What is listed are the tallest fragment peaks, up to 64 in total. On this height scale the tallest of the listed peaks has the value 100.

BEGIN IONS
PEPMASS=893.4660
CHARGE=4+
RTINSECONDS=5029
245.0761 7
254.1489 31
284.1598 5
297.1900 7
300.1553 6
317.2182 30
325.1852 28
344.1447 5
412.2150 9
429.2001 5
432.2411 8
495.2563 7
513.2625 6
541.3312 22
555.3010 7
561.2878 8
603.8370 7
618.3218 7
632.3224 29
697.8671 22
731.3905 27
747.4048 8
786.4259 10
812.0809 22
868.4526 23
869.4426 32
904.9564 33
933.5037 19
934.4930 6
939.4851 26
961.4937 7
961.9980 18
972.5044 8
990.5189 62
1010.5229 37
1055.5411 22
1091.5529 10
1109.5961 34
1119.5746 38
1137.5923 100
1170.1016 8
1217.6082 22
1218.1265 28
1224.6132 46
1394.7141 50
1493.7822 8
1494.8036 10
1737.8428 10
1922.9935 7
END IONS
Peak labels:
ion	m/z
DE internal	245.0761
PVG internal	254.1489
LDA internal	300.1553
y3	317.2182
PVGA internal	325.1852
DEV internal	344.1447
PVGAS internal	412.2150
y4	432.2411
PVGAST internal	513.2625
b5	541.3312
y11^2+	555.3010
y5	561.2878
y6	632.3224
y14^2+	697.8671
y7	731.3905
y15^2+	747.4048
b8	786.4259
y25^3+	812.0809
y8	868.4526
y17^2+	869.4426
y18^2+	904.9564
b9	933.5037
y9	939.4851
y19^2+	961.4937
b10-H2O	972.5044
b10	990.5189
y10	1010.5229
y21^2+	1055.5411
y11	1109.5961
y23^2+	1119.5746
b11	1137.5923
y25^2+	1217.6082
y12	1224.6132
y14	1394.7141
y15	1493.7822
y17	1737.8428
Possible identities:
* KLDALSTGFGFPVGASTLADEVGIDVAAHVAEDLGK (prob. 99%)
Precursor error: +2.7 ppm | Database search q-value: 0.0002

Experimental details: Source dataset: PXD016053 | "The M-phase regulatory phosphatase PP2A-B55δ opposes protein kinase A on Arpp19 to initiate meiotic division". Taxon: Xenopus laevis. The protease used was trypsin. Source instrument: Q Exactive Plus.